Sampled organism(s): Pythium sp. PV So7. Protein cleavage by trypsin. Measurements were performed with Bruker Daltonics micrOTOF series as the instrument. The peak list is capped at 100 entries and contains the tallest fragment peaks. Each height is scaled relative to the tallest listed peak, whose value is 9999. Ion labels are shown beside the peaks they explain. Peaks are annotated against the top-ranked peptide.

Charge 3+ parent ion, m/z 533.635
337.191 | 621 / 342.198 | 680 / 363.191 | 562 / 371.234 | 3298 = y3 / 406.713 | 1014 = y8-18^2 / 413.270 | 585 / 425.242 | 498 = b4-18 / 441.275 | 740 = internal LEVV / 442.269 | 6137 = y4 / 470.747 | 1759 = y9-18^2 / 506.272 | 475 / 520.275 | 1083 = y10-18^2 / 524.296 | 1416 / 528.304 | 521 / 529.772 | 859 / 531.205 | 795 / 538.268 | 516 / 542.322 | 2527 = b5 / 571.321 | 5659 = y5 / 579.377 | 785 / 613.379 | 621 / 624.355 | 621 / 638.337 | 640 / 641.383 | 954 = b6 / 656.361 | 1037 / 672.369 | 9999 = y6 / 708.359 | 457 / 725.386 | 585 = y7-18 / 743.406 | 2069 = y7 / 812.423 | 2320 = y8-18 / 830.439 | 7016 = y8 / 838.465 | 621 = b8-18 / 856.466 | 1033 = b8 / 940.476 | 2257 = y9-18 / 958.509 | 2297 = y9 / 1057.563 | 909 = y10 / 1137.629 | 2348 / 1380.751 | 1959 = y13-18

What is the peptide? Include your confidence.
SILEVVQSATEAPVR 99%

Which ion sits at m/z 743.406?
It is y7 at m/z 743.406: the last 7 residues (ATEAPVR), charge 1+.

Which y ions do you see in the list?
y3, y4, y5, y6, y7, y8, y9 and y10.

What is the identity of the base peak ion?
Peak m/z 672.369 -> y6: the last 6 residues (TEAPVR), charge 1+.

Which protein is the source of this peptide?
Superoxide dismutase (P43SY_007934, A0AAD5QAV2, Pythium insidiosum), residues 55 to 69.